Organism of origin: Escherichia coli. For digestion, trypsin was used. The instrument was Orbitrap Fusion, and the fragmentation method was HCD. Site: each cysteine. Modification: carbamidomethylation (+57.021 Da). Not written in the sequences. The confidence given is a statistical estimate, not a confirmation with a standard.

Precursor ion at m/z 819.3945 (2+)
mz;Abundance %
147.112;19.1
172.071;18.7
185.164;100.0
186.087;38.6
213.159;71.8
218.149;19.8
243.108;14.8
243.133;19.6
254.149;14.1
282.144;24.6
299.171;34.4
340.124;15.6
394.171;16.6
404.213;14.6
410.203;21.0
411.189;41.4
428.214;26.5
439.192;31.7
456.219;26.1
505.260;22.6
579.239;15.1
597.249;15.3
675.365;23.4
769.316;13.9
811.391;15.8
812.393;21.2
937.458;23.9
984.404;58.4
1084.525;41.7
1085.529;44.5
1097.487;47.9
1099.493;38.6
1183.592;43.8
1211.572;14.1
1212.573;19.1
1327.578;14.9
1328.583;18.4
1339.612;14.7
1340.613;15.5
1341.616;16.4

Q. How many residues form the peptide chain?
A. Residues: 14.

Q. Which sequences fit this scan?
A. QGLEIISQCFDEAK
Certainty: very strong, 99%

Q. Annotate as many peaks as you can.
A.
y1 +K: 147.11
y2 +A: 218.15
y6: 769.32
y8 +SQ: 984.40
y9 +I: 1097.49
y11 +EI: 1339.61
b2 +QG: 186.09
b3 +L: 299.17
b4 +E: 428.21
b3-NH3: 282.14
b4-H2O: 410.20
b4-NH3: 411.19
y11 M+1: 1340.61
y11 M+2: 1341.62

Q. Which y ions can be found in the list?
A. y1, y2, y6, y8, y9 and y11.